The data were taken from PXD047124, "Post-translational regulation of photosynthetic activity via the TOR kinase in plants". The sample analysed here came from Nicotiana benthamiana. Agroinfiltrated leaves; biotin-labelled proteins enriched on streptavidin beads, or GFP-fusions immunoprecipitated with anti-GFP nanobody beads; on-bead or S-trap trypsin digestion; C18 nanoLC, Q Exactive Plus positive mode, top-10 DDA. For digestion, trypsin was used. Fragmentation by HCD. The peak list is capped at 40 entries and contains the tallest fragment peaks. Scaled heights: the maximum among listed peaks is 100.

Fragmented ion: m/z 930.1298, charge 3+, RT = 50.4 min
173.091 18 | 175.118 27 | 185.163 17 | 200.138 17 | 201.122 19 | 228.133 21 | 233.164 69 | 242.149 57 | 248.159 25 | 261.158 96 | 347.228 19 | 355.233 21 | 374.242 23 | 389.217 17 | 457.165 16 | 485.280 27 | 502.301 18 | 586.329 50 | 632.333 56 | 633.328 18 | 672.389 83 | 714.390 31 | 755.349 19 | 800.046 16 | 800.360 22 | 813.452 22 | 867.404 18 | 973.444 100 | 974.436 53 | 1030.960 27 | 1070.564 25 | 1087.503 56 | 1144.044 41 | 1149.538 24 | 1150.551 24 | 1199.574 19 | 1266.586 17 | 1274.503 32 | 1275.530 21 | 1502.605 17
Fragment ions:
248.16  y2 +TK
347.23  y3 +V
672.39  y6 +PLD
867.40  y14++
973.44  y16++ +PD
1030.96  y17++ +D
1087.50  y18++ +I
1144.04  y19++ +I
261.16  b2 +LF
374.24  b3 +I
502.30  b4 +Q
233.16  a2
201.12  int(VT)
242.15  int(IQ)
355.23  int(IQI)
389.22  int(FIQ)
Likeliest peptide: LFIQIIDPDHEDRFDFDPLDVTK
Estimated probability: 90%
PTMs: none | Elemental formula: C128H190N30O40 | Calculated monoisotopic mass: 2787.3756 Da | Mass error: -2.9 ppm | Explained intensity: 53% | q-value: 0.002 | Order not fixed by the main ion series: L1-F2, P8-D9, H10-D17, P18-D20, T22-K23